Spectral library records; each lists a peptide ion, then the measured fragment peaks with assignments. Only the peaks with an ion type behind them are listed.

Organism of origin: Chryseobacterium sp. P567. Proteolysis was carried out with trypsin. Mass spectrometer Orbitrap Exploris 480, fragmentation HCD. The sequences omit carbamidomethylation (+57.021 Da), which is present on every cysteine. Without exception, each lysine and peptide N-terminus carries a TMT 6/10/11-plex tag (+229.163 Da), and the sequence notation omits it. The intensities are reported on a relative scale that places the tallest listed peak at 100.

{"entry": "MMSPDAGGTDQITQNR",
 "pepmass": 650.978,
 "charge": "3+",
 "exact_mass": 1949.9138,
 "mz": [791.362, 518.268, 579.283, 631.352, 759.410, 492.251, 862.399, 874.435, 919.420, 213.087, 742.384, 361.211, 417.220, 561.272, 976.441, 175.119, 1089.527, 289.162, 244.093, 551.288, 272.136, 501.241, 975.483, 230.170, 1071.516, 1192.515, 1032.505, 400.193, 284.124, 857.411, 230.113, 217.082, 141.066, 159.076, 199.071, 216.098, 185.092, 333.216, 198.087, 167.081, 614.327, 371.204, 834.405, 1014.494, 345.140, 741.400, 327.130, 158.092, 1320.579, 464.256, 901.404],
 "I": [100, 82, 69, 43, 33, 28, 28, 26, 21, 21, 20, 16, 16, 16, 15, 15, 13, 12, 10, 8, 8, 8, 8, 7, 7, 7, 7, 6, 6, 6, 5, 5, 5, 5, 5, 5, 5, 4, 4, 4, 4, 4, 4, 4, 3, 3, 3, 3, 3, 3, 3],
 "assignment": ["b5", "y4", "b3", "y5", "y6", "b2", "b6", "y7", "b7", "internal-PD", "y6-NH3", "b1", "y3", "b3-H2O", "b8", "y1", "y10", "y2", "internal-DQ", "a3", "y2-NH3", "y4-NH3", "y8", "cleaved tag", "y10-H2O", "b10", "y9", "y3-NH3", "internal-PDA", "y7-NH3", "internal-TQ", "internal-TD", "internal-GT-H2O", "internal-GT", "internal-TD-H2O", "internal-GGT", "internal-SP", "a1", "internal-GGT-H2O", "internal-SP-H2O", "y5-NH3", "y6-H2O 2+", "a6", "y9-H2O", "internal-TDQ", "y6-H2O", "internal-TDQ-H2O", "y1-NH3", "b11", "a2", "b7-H2O"]}
Confidence in the match: 99%

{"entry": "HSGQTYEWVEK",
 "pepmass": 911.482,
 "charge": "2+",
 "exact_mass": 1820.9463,
 "mz": [230.170, 376.275, 367.229, 902.974, 505.318, 790.466, 339.234, 1033.496, 454.261, 1032.492, 604.385, 639.341, 1219.576, 1218.576, 1455.732, 919.508, 1083.572, 740.389, 1082.569, 511.282, 159.091, 426.266, 110.071, 1317.642, 611.344, 1190.575, 517.253, 1368.704, 1004.494, 516.750, 1183.613, 722.379, 1446.679, 712.392, 1438.708, 487.307, 493.269, 436.249, 901.498, 1437.723],
 "I": [100, 45, 38, 28, 26, 22, 18, 17, 16, 16, 15, 14, 12, 9, 9, 9, 9, 9, 8, 6, 6, 5, 5, 5, 5, 5, 4, 4, 4, 3, 3, 3, 3, 3, 3, 2, 2, 2, 2, 1],
 "assignment": ["cleaved tag", "y1", "b1", "precursor-NH3 2+", "y2", "y4", "a1", "b7 13C", "b2", "b7", "y3", "b4", "b8 13C", "b8", "y10", "y5", "y6 13C", "b5", "y6", "b3", "immonium W", "a2", "immonium H", "b9", "a4", "a8", "b7 2+ 13C", "y9", "a7", "b7 2+", "y7", "b5-H2O", "b10", "a5", "y10-NH3", "y2-H2O", "b3-H2O", "b2-H2O", "y5-H2O", "y10-H2O"]}
Confidence in the match: 99%

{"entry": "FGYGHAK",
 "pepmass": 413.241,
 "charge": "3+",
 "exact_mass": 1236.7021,
 "mz": [110.071, 447.313, 654.344, 376.276, 230.170, 597.323, 434.260, 292.689, 569.329, 136.076, 626.349, 377.239, 120.081, 167.093, 396.206, 641.394, 195.087, 584.372, 321.200, 209.103, 431.244, 349.243, 181.108, 763.406, 791.406, 431.723, 407.239],
 "I": [100, 58, 52, 29, 22, 19, 16, 11, 11, 10, 5, 5, 4, 4, 4, 3, 3, 3, 3, 2, 2, 2, 2, 1, 1, 1, 1],
 "assignment": ["immonium H", "y2", "b4", "y1", "cleaved tag", "b3", "b2", "y3 2+", "a3", "immonium Y", "a4", "b1", "immonium F", "internal-GH-CO", "b5 2+", "y4", "internal-GH", "y3", "y4 2+", "internal-HA", "y6 2+", "a1", "internal-HA-CO", "a5", "b5", "b6 2+", "precursor-H2O 3+"]}
Confidence in the match: 98%

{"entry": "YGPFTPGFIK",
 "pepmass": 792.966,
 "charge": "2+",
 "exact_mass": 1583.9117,
 "mz": [230.170, 376.276, 790.503, 393.234, 136.076, 120.081, 795.423, 450.255, 489.359, 931.492, 365.240, 694.379, 767.429, 784.457, 666.383, 1192.692, 693.452, 302.150, 1135.677, 891.553, 874.475, 636.431, 1096.568, 777.420],
 "I": [100, 55, 41, 23, 21, 19, 16, 15, 14, 12, 11, 10, 8, 8, 7, 6, 4, 4, 4, 4, 3, 3, 3, 3],
 "assignment": ["cleaved tag", "y1", "y5", "b1", "immonium Y", "immonium F", "b5", "b2", "y2", "b7-H2O", "a1", "b4", "a5", "precursor-NH3 2+", "a4", "y9", "y4", "internal-GPF", "y8", "y6", "b6-H2O", "y3", "b8", "b5-H2O"]}
Confidence in the match: 99%